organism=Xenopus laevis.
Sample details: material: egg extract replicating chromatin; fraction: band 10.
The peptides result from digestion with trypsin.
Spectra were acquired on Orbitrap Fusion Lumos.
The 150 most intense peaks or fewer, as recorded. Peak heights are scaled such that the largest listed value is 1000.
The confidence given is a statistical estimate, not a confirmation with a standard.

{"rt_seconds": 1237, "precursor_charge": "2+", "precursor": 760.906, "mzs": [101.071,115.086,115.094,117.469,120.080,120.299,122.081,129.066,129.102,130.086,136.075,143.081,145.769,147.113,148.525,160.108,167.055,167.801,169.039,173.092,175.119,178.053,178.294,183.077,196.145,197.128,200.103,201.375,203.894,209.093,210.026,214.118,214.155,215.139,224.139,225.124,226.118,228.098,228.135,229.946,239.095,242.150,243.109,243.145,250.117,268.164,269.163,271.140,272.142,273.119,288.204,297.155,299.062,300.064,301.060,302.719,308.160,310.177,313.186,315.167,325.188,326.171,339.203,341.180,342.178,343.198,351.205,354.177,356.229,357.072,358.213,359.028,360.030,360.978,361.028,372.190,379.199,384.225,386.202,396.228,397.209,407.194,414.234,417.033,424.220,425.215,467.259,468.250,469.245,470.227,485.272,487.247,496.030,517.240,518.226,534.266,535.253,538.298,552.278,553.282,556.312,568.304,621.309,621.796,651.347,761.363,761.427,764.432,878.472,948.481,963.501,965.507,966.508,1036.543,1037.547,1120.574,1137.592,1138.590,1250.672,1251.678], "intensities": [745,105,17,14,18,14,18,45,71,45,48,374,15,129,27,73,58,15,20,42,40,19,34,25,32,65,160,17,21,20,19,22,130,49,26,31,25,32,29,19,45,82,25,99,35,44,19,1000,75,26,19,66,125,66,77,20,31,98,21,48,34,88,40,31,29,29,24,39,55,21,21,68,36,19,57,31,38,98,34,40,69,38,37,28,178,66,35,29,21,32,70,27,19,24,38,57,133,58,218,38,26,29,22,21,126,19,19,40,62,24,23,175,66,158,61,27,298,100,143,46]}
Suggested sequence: AAQITASNLVQNYK
Posterior probability: 99%
Runners-up: none in contention
PTMs: none
Explained intensity: 73%
Bonds covered: 12 of 13
Neutral mass: 1519.797 Da
Order not fixed by the main ion series: none
Marked peaks:
Imm-Q	101.071
a2	115.086
y1-H2O	129.102
y1-NH3	130.086
Imm-Y	136.075
b2	143.081
y1	147.113
internal TA	173.092
internal IT-H2O	197.128
internal AQ	200.103
internal QI-CO	214.155
internal IT	215.139
internal NL	228.135
internal QI	242.150
internal QN	243.109
a3	243.145
b3	271.140
b3 isotope	272.142
internal ASN	273.119
internal SNL-H2O	297.155
y2	310.177
internal AQI	313.186
internal SNL	315.167
internal QIT-H2O	325.188
internal VQN	342.178
internal QIT	343.198
a4	356.229
b4	384.225
internal ASNL	386.202
y3-NH3	407.194
internal AQIT	414.234
y3	424.220
b5-H2O	467.259
b5-NH3	468.250
b5	485.272
y4-H2O	534.266
y4-NH3	535.253
b6-H2O	538.298
y4	552.278
y4 isotope	553.282
b6	556.312
y5	651.347
y6	764.432
y7	878.472
y8-NH3	948.481
y8	965.507
y8 isotope	966.508
y9	1036.543
y9 isotope	1037.547
y10-NH3	1120.574
y10	1137.592
y10 isotope	1138.590
y11	1250.672
y11 isotope	1251.678